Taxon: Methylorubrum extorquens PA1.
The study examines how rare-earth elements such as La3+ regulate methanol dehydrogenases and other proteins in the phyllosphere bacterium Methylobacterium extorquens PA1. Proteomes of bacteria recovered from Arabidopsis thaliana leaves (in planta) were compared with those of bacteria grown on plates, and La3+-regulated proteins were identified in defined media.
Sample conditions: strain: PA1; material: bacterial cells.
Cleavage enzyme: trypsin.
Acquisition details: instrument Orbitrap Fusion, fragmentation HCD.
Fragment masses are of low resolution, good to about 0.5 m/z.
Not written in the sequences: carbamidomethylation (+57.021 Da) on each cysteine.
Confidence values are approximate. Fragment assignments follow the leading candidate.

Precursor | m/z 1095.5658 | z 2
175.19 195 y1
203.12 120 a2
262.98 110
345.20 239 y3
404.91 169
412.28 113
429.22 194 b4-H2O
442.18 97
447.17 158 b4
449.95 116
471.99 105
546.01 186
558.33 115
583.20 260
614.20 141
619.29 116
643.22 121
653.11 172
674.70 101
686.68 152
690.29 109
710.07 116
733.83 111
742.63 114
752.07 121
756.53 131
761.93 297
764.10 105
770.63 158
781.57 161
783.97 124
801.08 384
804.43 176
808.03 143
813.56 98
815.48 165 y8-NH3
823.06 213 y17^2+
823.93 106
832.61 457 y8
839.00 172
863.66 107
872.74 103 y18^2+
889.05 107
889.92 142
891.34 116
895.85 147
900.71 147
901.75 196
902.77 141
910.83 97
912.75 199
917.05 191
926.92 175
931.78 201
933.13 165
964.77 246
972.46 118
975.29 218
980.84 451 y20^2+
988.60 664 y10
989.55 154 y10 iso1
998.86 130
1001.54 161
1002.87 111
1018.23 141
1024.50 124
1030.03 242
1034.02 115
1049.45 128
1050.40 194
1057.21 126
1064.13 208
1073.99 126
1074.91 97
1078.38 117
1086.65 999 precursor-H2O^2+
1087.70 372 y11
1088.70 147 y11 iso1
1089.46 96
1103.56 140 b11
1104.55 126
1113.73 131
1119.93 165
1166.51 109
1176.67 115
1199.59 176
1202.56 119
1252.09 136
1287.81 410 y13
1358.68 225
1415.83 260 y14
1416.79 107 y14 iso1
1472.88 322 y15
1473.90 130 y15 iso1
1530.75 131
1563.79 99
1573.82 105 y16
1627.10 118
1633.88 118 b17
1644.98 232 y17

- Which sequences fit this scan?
  MVSEVATGKAEVGVAFGPDVAR (prob. 99%)

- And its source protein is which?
  Methanol oxidation system protein MoxJ (moxJ, A0AAX3WCM5), residues 205 to 226; it is shared, with other genes numbering 2.

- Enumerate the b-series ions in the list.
  b4, b11 and b17.